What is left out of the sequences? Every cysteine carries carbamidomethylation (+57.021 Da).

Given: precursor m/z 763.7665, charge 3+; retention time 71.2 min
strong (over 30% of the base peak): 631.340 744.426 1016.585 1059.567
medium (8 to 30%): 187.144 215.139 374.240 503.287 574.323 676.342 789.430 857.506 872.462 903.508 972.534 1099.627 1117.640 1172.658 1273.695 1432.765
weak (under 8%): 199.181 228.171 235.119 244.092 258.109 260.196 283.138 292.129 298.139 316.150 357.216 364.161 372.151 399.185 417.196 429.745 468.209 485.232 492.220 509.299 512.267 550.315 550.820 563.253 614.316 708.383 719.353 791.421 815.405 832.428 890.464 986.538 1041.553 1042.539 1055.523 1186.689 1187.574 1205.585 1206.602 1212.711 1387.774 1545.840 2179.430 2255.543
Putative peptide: VKPHEQALITISDLLGAENLK
Chance of being right: 99%
Molecular formula: C102H173N27O32 | Calculated monoisotopic mass: 2288.2740 Da | Bonds covered: 13 of 20 | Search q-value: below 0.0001 | Protein match: beta-galactosidase (SMACR_06980, A0A8S8ZLJ7) | Position in protein: 653-673 | Protein's organism: Sordaria macrospora | Precursor neutral mass: 2288.278 Da | Order taken from the database: V1-K2, P3-L8, L20-K21
Fragment matches:
187.144	internal IT-CO
215.139	internal IT
228.171	b2
235.119	internal PH
244.092	internal EN
258.109	internal EQ
260.196	y2
298.139	internal ISD-H2O
316.150	internal ISD
357.216	y3-NH3
364.161	internal PHE
372.151	internal GAEN
374.240	y3
417.196	internal TISD
492.220	internal PHEQ
503.287	y4
550.315	b10-H2O++
563.253	internal PHEQA
574.323	y5
614.316	y6-NH3
631.340	y6
676.342	internal PHEQAL
708.383	b13-NH3++
744.426	y7
857.506	y8
903.508	b8
972.534	y9
1016.585	b9
1041.553	y10-H2O
1042.539	y10-NH3
1059.567	y10
1099.627	b10-H2O
1117.640	b10
1172.658	y11
1212.711	b11-H2O
1273.695	y12
1432.765	b13
1545.840	b14

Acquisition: Sample organism: Sordaria macrospora. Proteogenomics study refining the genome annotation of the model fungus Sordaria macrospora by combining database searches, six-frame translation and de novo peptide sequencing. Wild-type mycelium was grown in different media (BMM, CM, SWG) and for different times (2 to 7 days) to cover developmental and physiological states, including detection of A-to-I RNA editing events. Experimental condition: strain: R19027 (wild type); genotype: wild type; genome: PRJNA391581; material: mycelium; time: 7 days; medium: BMM liquid medium; method: trypsin digestion, pH 8. Peptides were produced with trypsin as the protease.